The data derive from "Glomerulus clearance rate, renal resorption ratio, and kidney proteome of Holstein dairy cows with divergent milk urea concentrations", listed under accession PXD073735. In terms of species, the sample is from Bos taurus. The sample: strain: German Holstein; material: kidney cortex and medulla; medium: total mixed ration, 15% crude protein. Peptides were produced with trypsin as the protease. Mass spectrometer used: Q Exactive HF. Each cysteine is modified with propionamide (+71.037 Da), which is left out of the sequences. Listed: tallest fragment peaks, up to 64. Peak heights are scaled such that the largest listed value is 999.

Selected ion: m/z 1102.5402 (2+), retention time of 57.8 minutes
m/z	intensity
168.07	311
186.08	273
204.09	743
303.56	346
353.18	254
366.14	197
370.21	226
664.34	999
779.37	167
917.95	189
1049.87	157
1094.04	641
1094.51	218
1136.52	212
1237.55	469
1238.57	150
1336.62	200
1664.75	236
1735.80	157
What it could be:
1) QLQVAEQAVTGYHDPFSGTR (prob. 0.90)
Formula: C96H146N28O32; Calculated mass: 2203.0658 Da; Intensity explained: 61%; Precursor neutral mass: 2203.066 Da; Order taken from the database: Q1-Q3, E6-A8, G11-H13, P15-R20
What each peak is: y6 (664.34), y7 +D (779.37), y10 +GYH (1136.52), y11 +T (1237.55), y12 +V (1336.62), y15 +EQA (1664.75), y16 +A (1735.80), y17 2+ +V (917.95), b3 +QLQ (370.21), b3-NH3 (353.18), parent-NH3 2+ (1094.04)